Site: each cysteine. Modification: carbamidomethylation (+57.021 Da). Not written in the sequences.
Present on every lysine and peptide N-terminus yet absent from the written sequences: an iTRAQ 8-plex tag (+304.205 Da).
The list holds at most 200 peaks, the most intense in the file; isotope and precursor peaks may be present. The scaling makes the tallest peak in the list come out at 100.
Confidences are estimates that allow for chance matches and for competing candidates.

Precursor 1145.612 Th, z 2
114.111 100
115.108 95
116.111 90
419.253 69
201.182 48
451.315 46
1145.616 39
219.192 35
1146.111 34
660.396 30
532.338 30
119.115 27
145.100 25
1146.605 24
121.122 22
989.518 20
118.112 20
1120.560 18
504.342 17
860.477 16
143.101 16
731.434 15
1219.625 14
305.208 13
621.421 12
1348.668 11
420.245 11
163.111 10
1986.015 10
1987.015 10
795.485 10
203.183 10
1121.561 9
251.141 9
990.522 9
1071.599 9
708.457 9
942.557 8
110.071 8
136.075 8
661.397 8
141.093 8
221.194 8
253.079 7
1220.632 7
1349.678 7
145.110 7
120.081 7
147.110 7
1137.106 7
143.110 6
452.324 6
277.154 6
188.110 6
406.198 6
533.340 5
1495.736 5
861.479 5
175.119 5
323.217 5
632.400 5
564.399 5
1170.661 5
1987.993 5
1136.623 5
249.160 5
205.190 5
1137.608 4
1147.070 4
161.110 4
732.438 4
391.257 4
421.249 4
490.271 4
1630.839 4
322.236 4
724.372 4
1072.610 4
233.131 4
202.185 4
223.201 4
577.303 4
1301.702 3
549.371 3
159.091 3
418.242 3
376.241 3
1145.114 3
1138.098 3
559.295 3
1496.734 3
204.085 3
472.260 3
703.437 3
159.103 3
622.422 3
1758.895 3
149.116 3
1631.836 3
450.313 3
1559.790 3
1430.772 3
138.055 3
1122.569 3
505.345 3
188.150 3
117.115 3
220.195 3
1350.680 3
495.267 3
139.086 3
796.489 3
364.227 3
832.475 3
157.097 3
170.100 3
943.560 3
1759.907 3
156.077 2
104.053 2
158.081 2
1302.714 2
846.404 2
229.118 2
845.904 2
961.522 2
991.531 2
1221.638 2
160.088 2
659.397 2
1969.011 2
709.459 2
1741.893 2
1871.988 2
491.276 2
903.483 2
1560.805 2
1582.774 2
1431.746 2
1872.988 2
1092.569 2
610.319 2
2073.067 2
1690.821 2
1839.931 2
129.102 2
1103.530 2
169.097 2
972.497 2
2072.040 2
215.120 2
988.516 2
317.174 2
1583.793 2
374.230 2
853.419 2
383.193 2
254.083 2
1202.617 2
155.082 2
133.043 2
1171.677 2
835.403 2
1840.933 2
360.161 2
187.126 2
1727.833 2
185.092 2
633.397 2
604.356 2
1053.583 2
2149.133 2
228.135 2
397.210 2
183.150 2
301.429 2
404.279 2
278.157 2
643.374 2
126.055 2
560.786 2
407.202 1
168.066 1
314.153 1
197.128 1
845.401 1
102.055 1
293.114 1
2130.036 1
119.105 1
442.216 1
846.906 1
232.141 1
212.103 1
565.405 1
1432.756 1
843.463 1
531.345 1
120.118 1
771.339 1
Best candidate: NIQAEEMVEFSSGLK 0.99
Elemental formula: C86[13C]14H164N24[15N]2O32S
Stretches of unproven order: none
Peak labels: 102.055 imm. E; 104.053 imm. M; 114.111 tag reporter; 115.108 tag reporter; 116.111 tag reporter; 117.115 tag reporter; 118.112 tag reporter; 119.105 tag reporter; 119.115 tag reporter; 120.118 tag reporter; 121.122 tag reporter; 229.118 int VE; 360.161 int EMV; 391.257 a1; 419.253 b1; 451.315 y1; 504.342 a2; 505.345 a2 iso1; 532.338 b2; 533.340 b2 iso1; 564.399 y2; 565.405 y2 iso1; 621.421 y3; 622.422 y3 iso1; 632.400 a3; 643.374 b3-NH3; 660.396 b3; 661.397 b3 iso1; 703.437 a4; 708.457 y4; 709.459 y4 iso1; 731.434 b4; 732.438 b4 iso1; 795.485 y5; 796.489 y5 iso1; 843.463 b5-NH3; 860.477 b5; 861.479 b5 iso1; 942.557 y6; 943.560 y6 iso1; 961.522 a6; 972.497 b6-NH3; 989.518 b6; 990.522 b6 iso1; 991.531 b6 iso2; 1053.583 y7-H2O; 1071.599 y7; 1072.610 y7 iso1; 1092.569 a7; 1103.530 b7-NH3; 1120.560 b7; 1121.561 b7 iso1; 1122.569 b7 iso2; 1136.623 parent-H2O++; 1137.106 parent-NH3++; 1137.608 parent-NH3++ iso1; 1145.616 parent++; 1146.111 parent++ iso1; 1146.605 parent++ iso2; 1170.661 y8; 1202.617 b8-NH3; 1219.625 b8; 1220.632 b8 iso1; 1221.638 b8 iso2; 1301.702 y9; 1302.714 y9 iso1; 1348.668 b9; 1349.678 b9 iso1; 1350.680 b9 iso2; 1495.736 b10; 1496.734 b10 iso1; 1559.790 y11; 1560.805 y11 iso1; 1582.774 b11; 1630.839 y12; 1631.836 y12 iso1; 1758.895 y13; 1759.907 y13 iso1; 1839.931 b14; 1840.933 b14 iso1; 1871.988 y14; 1872.988 y14 iso1

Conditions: Derived from Penaeus vannamei. Experimental condition: material: hepatopancreas; treatment: white spot syndrome virus infection; time: 12 h post infection. The proteins underwent trypsin digestion. What were the spectra measured on? Q Exactive HF.